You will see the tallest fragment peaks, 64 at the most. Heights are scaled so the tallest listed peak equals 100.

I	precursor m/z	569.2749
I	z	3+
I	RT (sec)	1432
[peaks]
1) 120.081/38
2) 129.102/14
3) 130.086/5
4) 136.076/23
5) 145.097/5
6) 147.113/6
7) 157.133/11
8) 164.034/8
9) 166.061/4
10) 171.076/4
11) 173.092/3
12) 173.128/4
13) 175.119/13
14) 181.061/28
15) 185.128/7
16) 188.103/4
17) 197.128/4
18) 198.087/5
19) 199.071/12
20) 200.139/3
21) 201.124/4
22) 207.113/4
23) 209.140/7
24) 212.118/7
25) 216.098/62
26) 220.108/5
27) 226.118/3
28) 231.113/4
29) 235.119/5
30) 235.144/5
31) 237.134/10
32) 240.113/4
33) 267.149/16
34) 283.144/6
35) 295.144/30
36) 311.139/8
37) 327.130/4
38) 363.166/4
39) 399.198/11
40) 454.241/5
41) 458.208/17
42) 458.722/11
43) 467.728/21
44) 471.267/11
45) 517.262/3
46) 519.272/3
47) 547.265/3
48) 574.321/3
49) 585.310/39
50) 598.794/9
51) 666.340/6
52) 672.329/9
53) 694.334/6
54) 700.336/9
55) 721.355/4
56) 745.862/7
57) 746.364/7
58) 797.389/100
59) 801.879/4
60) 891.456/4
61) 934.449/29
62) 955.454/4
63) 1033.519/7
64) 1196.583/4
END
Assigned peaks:
| m/z | ion |
|---|---|
| 120.081 | imm. F |
| 136.076 | imm. Y |
| 175.119 | y1 |
| 188.103 | a2 |
| 198.087 | b2-18 |
| 199.071 | b2-17 |
| 209.140 | VH-28 internal |
| 216.098 | b2 |
| 226.118 | PQ internal |
| 235.119 | HP internal |
| 237.134 | VH internal |
| 267.149 | FF-28 internal |
| 283.144 | FY-28 internal |
| 295.144 | FF internal |
| 311.139 | FY internal |
| 327.130 | PDN internal |
| 363.166 | b3 |
| 399.198 | y7^2 |
| 454.241 | y4-17 |
| 458.208 | FFY internal |
| 458.722 | y8-18^2 |
| 467.728 | y8^2 |
| 471.267 | y4 |
| 517.262 | y9^2 |
| 547.265 | FYVH internal |
| 585.310 | y5 |
| 598.794 | y10^2 |
| 672.329 | y11^2 |
| 700.336 | y6 |
| 745.862 | y12^2 |
| 746.364 | y12^2+i |
| 797.389 | y7 |
| 934.449 | y8 |
| 1033.519 | y9 |
| 1196.583 | y10 |
Sequence: SQFFYVHPDNPQAR
Certainty: confident, 99%
Modified residues: none
Formula: C78H108N22O22
Backbone bonds with an ion: 10 of 13
Taxon: Aliivibrio salmonicida
Neutral mass: 1704.803 Da

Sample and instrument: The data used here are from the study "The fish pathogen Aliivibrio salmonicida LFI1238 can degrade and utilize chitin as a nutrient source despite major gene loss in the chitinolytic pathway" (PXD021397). Species sampled: Aliivibrio salmonicida LFI1238. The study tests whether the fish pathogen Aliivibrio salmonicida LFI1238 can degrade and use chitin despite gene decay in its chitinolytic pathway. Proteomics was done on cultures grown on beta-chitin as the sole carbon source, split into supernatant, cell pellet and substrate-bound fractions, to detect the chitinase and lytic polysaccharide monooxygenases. Recorded for this sample: strain: LFI1238; medium: minimal medium with 1% beta-chitin as sole carbon source; time: mid-exponential phase. Protease for the digest: trypsin. Instrument and fragmentation method: Q Exactive, HCD.